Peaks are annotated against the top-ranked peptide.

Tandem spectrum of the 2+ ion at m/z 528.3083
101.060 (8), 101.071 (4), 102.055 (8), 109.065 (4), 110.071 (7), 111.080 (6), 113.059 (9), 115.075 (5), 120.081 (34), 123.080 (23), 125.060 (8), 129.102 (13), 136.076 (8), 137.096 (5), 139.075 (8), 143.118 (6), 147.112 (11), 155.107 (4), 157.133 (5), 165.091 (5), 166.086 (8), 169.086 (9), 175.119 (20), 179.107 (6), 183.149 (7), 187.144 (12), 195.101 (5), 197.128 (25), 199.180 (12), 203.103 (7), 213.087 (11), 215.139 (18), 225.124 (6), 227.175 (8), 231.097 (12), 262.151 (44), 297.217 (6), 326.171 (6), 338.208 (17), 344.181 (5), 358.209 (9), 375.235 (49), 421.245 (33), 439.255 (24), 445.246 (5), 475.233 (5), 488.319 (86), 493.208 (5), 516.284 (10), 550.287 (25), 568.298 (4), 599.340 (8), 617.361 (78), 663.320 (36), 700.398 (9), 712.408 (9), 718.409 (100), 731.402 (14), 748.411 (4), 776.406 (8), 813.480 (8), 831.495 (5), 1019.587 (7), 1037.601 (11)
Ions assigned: y(6) at 718.409, y(4) at 488.319, y(5) at 617.361, y(3) at 375.235, y(2) at 262.151, b(4)-H2O at 421.245, a(2) at 197.128, b(5)-H2O at 550.287, b(4) at 439.255, y(1) at 175.119, internal-LT at 215.139, b(3) at 338.208, internal-TE at 231.097, internal-LL-CO at 199.180, internal-LT-CO at 187.144, internal-TE-H2O at 213.087, y(6)-H2O at 700.398, y(3)-NH3 at 358.209, y(7)-H2O at 813.480, internal-LL at 227.175, E immonium at 102.055, internal-TE-CO at 203.103, b(2) at 225.124, internal-LTE-H2O at 326.171, y(7) at 831.495, internal-LTE at 344.181, Q immonium at 101.071, b(5) at 568.298
Sequence: [Gln->pyro-Glu]-QLLTELLSR - 99%
Molecular formula: C47H82N12O15; Calculated mass: 1054.6023 Da; Error: -0.2 ppm; Backbone bonds with an ion: 7 of 8; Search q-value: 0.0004; Order not fixed by the main ion series: Q1-L2

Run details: The sample was sourced from Nicotiana benthamiana. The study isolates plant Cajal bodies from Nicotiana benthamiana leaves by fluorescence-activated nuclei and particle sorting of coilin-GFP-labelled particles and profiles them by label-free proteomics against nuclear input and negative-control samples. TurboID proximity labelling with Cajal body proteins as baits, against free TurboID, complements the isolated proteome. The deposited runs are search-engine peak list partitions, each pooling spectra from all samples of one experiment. The digest was prepared with trypsin. Fragments with a clear isotope pattern were recalculated as singly charged ions.